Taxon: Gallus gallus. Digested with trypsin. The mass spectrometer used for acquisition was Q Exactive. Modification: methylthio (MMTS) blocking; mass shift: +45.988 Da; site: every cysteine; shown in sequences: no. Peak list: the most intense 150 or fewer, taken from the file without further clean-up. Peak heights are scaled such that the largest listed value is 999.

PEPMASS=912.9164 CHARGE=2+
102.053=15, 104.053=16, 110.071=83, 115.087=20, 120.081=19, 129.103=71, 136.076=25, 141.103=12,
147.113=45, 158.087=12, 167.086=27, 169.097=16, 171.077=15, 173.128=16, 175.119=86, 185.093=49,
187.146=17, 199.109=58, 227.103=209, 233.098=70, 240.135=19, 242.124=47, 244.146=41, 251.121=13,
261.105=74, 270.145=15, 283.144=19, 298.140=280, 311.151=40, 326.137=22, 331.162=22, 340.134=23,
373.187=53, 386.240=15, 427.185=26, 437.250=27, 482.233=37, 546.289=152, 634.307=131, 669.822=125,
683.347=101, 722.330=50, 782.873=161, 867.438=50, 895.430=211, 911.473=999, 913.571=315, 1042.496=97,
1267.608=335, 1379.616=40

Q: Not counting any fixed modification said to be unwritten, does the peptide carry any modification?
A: No, nothing to report.

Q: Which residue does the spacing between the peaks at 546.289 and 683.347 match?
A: Measured gap 137.058 versus residue mass 137.059: a match to histidine (H).

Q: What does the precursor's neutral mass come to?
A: In daltons, 1823.818, from (m/z − 1.00728) × 2.

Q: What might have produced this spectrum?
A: EMPEAPQFPDHPSQSK (confident, 99%)

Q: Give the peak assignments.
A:
102.05,a1
104.05,immonium M
110.07,immonium H
120.08,immonium F
129.10,y1-18
141.10,int AP-28
147.11,y1
169.10,int AP
185.09,int PS
199.11,int PE-28
227.10,int PE
233.10,a2
298.14,int PEA
340.13,b3-18
373.19,int PQF
546.29,y5
634.31,y11^2
669.82,y12^2
683.35,y6
722.33,int PQFPDH
782.87,y14^2
895.43,y8
1042.50,y9
1267.61,y11

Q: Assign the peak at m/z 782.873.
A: For m/z 782.873, the assignment is y14^2: the last 14 residues (PEAPQFPDHPSQSK), charge 2+.

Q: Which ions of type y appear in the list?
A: y1, y5, y6, y8, y9, y11, y12 and y14.

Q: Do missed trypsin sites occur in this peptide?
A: None present.